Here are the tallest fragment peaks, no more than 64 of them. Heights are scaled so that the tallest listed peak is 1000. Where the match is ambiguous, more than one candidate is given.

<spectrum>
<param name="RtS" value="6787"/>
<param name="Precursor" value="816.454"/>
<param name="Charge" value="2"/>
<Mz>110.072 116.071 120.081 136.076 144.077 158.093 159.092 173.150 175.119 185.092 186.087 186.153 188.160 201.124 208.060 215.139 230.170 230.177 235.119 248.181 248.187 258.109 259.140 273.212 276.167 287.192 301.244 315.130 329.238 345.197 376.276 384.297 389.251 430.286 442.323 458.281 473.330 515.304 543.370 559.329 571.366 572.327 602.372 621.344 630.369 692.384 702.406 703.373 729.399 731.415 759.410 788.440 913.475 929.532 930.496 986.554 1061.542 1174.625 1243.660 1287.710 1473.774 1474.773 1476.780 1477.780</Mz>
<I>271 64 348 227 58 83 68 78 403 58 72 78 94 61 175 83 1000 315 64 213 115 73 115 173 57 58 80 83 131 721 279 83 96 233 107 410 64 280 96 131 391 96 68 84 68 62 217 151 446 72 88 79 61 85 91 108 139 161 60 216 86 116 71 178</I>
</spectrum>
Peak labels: 175.119 [y1 +R]; 276.167 [y2 +T]; 389.251 [y3 +I]; 703.373 [y6 +GQE]; 930.496 [y8 +NL]; 1061.542 [y9 +M]; 1174.625 [y10 +L]; 1287.710 [y11 +L]; 345.197 [b1 +(tmt)-D]; 458.281 [b2 +L]; 571.366 [b3 +L]; 702.406 [b4 +M]; 929.532 [b6 +NL]; 986.554 [b7 +G]; 1243.660 [b9 +QE]; 158.093 [y1-NH3]; 259.140 [y2-NH3]; 913.475 [y8-NH3]; 430.286 [a2]; 543.370 [a3]; 315.130 [internal GQE]; 230.170 [whole tag]
Top candidate: (tmt)-DLLMNLGQEITR
Chance of being right: 99%
Calculated monoisotopic mass: 1630.8915 Da | Share of listed intensity explained: 48% | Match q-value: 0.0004 | From protein: mRNA export factor GLE1 (GLE1, Q53GS7) | Measured neutral mass: 1630.893 Da | Order not fixed by the main ion series: N5-L6, Q8-E9

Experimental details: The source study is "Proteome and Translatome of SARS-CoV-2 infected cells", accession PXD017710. Sample species: Homo sapiens. The sample: run type: fraction series; material: cells; fraction: 5. The proteins were cleaved with trypsin. Spectra from Q Exactive HF, fragmentation method HCD.